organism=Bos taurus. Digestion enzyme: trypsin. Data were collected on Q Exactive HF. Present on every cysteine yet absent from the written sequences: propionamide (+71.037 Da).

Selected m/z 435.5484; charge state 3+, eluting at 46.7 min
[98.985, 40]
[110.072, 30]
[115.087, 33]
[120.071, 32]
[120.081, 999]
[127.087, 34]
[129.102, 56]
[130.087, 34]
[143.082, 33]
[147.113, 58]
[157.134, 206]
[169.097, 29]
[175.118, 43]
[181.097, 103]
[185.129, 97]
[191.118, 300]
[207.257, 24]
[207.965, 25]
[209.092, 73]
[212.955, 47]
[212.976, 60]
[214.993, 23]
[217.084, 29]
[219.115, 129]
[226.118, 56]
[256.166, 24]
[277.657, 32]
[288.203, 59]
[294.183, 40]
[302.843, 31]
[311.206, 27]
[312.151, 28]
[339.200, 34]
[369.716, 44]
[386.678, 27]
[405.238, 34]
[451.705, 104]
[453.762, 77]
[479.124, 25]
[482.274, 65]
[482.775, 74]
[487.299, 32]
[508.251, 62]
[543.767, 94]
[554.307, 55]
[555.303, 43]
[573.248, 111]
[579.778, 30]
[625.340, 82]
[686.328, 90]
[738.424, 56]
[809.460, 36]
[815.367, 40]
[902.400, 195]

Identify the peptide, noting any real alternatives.
FAALSELHCDK
Confidence in the match: 0.99

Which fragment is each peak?
H immonium (110.072), AA-28 internal (115.087), F immonium (120.081), y1-18 (129.102), y1-17 (130.087), AA internal (143.082), y1 (147.113), AL-28 internal (157.134), AL internal (185.129), a2 (191.118), SE internal (217.084), b2 (219.115), AAL internal (256.166), y7^2+ (451.705), y8^2+ (508.251), y9^2+ (543.767), y4 (573.248), y5 (686.328), y6 (815.367), y7 (902.400)